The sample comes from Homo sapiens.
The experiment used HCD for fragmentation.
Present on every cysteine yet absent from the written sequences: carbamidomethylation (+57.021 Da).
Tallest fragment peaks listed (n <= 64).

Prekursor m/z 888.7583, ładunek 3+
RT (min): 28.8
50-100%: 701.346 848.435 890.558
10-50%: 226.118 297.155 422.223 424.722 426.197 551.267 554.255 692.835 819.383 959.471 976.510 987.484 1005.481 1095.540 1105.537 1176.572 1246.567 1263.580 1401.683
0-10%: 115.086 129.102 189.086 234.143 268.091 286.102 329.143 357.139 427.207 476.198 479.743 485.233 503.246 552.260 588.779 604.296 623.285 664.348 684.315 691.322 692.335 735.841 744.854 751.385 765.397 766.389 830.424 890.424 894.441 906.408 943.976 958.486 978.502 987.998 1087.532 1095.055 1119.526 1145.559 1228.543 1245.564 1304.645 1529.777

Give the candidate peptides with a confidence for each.
KDTSATSQSVNGSPQAEQPSLESTSK
P(correct): 99%
Also possible: none close

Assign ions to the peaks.
129.10 y1-H2O | 189.09 int TS | 226.12 b2-H2O | 234.14 y2 | 297.16 int PQA | 329.14 int QAE | 422.22 y4 | 424.72 y8^2 | 426.20 int PQAE | 479.74 y9-H2O^2 | 485.23 b5-H2O | 503.25 b5 | 551.27 y5 | 554.26 int PQAEQ | 588.78 b12^2 | 604.30 b6 | 623.29 b13-H2O^2 | 664.35 y6 | 691.32 b7 | 692.34 y13-H2O^2 | 692.84 y13-NH3^2 | 701.35 y13^2 | 735.84 b15-H2O^2 | 744.85 b15^2 | 751.39 y7 | 819.38 b8 | 830.42 y8-H2O | 848.44 y8 | 906.41 b9 | 958.49 y9-H2O | 959.47 y9-NH3 | 976.51 y9 | 987.48 y19^2 | 1005.48 b10 | 1087.53 y10-H2O | 1105.54 y10 | 1119.53 b11 | 1245.56 b13-H2O | 1246.57 b13-NH3 | 1263.58 b13 | 1304.65 y12 | 1401.68 y13

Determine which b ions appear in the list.
b5, b6, b7, b8, b9, b10, b11, b12, b13 and b15.

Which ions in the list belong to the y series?
y2, y4, y5, y6, y7, y8, y9, y10, y12, y13 and y19.

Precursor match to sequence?
The calculated m/z is 888.7580, so the error is +0.3 ppm.